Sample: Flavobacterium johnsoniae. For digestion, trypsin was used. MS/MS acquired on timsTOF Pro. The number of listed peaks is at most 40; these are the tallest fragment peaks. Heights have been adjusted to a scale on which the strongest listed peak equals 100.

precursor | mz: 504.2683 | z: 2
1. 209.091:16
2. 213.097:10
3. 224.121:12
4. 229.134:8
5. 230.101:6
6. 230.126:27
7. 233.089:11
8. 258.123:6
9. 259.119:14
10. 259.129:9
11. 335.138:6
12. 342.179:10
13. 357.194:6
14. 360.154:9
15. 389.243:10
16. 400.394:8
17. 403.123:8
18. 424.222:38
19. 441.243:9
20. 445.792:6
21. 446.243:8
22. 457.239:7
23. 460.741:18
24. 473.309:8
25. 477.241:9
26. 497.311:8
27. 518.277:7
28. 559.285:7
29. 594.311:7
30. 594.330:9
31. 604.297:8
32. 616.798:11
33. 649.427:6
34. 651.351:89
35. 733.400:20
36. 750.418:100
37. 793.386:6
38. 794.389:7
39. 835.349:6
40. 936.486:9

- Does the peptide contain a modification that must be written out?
  Negative.

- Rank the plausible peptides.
  1. AWVGGINYK | high, 99%

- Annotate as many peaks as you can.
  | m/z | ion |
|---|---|
| 424.222 | y3 |
| 594.330 | y5 |
| 651.351 | y6 |
| 750.418 | y7 |
| 936.486 | y8 |
| 258.123 | b2 |
| 357.194 | b3 |
| 733.400 | y7-NH3 |
| 230.126 | a2 |
| 342.179 | internal GGIN |

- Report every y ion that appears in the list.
  y3, y5, y6, y7 and y8.

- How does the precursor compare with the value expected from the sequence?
  The error is -1.6 ppm relative to the theoretical m/z of 504.2691.